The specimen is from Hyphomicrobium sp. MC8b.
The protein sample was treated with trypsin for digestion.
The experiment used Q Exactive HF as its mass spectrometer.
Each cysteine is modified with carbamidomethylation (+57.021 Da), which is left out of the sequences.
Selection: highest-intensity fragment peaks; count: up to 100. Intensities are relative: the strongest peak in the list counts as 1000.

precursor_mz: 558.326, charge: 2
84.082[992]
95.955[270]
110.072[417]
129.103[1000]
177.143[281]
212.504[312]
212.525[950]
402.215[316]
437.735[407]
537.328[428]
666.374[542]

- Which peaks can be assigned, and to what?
  - 84.08: imm K-NH3
- 110.07: imm H
- 402.22: y(6)++
- 437.74: y(7)++
- 537.33: y(4)
- 666.37: y(5)

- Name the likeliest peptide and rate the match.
  - KLAHEHKPR - secure

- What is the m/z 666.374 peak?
  m/z 666.374 corresponds to y(5), i.e. the last 5 residues (EHKPR), charge 1+.